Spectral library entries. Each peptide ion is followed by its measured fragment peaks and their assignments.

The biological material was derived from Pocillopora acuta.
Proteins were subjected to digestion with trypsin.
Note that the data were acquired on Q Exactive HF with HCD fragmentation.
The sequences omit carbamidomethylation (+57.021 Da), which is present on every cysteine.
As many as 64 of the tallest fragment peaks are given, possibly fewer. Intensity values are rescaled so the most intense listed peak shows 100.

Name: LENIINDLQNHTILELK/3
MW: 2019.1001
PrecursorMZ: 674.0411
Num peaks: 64
147.113 10 y1
155.118 4
166.086 44
175.119 8
183.113 8
187.144 3
199.181 3
200.139 18
201.124 5
205.064 3
215.139 26 a2
217.137 5
219.115 3
228.134 17
230.084 12
233.165 3
243.134 21 b2
244.093 6
247.111 50
251.068 7
260.197 13 y2
311.172 3
318.148 3
322.187 4
341.220 3 internal NII
343.161 7 internal IND
346.179 17
357.177 21 b3
363.206 7
375.169 6
389.240 3 y3
410.240 3
436.771 3
442.267 5 a4
470.264 4 b4
474.237 4
491.795 4
502.326 5 y4
604.852 4 y10++
641.387 5
662.394 8
716.457 4 y6
719.388 11 y12++
767.426 3 y13-NH3++
775.929 16 y13++
832.480 3 y14++
853.523 4 y7
872.536 100
889.497 5 y15++
909.491 4
936.454 4
967.557 7 y8
983.574 6
1000.592 27
1028.609 7
1095.621 5 y9
1099.663 45
1101.657 6
1162.600 4
1178.587 4
1208.707 3 y10
1291.657 4
1323.725 3 y11
1437.770 7 y12
Chance of being right: 99%

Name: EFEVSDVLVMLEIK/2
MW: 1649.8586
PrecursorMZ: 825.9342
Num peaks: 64
120.081 100 immonium F
122.081 12
129.102 54 y1-H2O
130.087 15 y1-NH3
136.076 42
145.097 10
147.113 31 y1
171.113 10
173.092 19
175.120 22
183.113 18
183.150 23
185.165 12 internal VL-CO
187.108 12 internal VS
197.129 10
199.180 11
201.123 32 internal EV-CO
211.145 22
213.160 12 internal VL
215.139 17 internal LE-CO
217.135 10
229.118 20 internal EV
231.114 58
243.134 18 internal LE
244.166 18
249.124 82 a2
251.068 25
259.108 62 b2-H2O
260.197 24 y2
277.118 55 b2
302.133 14 internal VSD
304.134 12
304.164 10
360.156 16
371.231 15 y3-H2O
374.171 13
388.149 61 b3-H2O
389.239 16 y3
406.161 42 b3
415.218 15 internal SDVL
459.223 12
473.242 13 internal VMLE
487.210 16
502.327 23 y4
514.290 19
586.327 17
633.365 51 y5
645.333 18
699.411 12
700.409 13
732.435 36 y6
758.409 10
807.390 25
808.410 16
845.520 43 y7
887.456 17
944.599 17
986.515 11
1029.547 12
1059.614 31 y9
1146.645 93 y10
1196.650 11
1245.715 31 y11
1374.757 17 y12
Chance of being right: 99%